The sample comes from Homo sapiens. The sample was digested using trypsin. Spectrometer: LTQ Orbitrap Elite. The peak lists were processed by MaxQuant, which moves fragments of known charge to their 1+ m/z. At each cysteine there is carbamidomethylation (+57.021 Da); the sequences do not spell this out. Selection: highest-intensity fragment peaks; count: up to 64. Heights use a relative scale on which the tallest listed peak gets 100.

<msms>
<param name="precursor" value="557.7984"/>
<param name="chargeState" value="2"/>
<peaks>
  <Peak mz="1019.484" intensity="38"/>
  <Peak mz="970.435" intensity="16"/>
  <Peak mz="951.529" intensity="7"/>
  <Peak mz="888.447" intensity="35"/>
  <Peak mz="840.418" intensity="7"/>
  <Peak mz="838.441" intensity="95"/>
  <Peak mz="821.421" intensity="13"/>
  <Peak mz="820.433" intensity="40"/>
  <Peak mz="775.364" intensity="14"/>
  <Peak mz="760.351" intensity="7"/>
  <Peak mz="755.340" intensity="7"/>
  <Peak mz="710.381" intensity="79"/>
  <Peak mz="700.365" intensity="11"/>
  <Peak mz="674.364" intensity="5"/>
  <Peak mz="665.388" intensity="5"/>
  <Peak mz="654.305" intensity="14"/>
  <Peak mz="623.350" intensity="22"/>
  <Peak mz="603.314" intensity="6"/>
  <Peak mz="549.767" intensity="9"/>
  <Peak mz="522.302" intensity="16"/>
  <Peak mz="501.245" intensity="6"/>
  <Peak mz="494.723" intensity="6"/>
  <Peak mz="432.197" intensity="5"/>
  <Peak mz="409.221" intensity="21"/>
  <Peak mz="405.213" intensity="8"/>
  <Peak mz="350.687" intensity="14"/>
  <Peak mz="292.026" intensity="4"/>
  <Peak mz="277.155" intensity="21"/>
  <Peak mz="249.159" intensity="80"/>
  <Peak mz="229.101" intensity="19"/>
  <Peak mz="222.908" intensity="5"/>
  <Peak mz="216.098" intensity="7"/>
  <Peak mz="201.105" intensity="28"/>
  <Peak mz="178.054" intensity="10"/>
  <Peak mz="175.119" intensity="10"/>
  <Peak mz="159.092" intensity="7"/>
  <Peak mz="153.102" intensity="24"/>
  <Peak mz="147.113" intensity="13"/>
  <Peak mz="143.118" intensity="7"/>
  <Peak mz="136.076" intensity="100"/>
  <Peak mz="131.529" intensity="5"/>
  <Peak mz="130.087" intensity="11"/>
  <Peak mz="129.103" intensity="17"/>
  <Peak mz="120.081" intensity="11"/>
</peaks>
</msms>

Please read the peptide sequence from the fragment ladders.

The precursor ion at m/z 557.7984 carries charge 2+, so its neutral mass is 1113.582 Da.

The y series is read from the C-terminus and starts from water plus a proton (19.018):
y1 175.119: +156.101 = R
y3 409.221: +234.102 = maybe A + Y, or F + S, or H + P; order not shown
y4 522.302: +113.081 = L/I
y5 623.350: +101.048 = T
y6 710.381: +87.031 = S
y7 838.441: +128.060 = Q
y8 951.529: +113.088 = L/I
Remaining mass between the last y ion and MH+: 163.06 = Y

Stepping through the b ions from the N-terminus, beginning from a proton (1.007):
b2 277.155: +276.148 = maybe L/I + Y; order not shown
b3 405.213: +128.058 = Q

Putting the steps together: YLQSTL{234.102}R. This is not a full sequence. Each L may be isoleucine.

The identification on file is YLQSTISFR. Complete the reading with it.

- SF: calculated 234.100, observed 234.102
Total: 1113.582 Da calculated, 1113.582 Da from the precursor.

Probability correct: 99%
Labelled peaks: 120.081 [F immonium] | 136.076 [Y immonium] | 175.119 [y1] | 216.098 [int(QS)] | 249.159 [a2] | 277.155 [b2] | 405.213 [b3] | 409.221 [y3] | 522.302 [y4] | 623.350 [y5] | 710.381 [y6] | 820.433 [y7-H2O] | 821.421 [y7-NH3] | 838.441 [y7] | 951.529 [y8]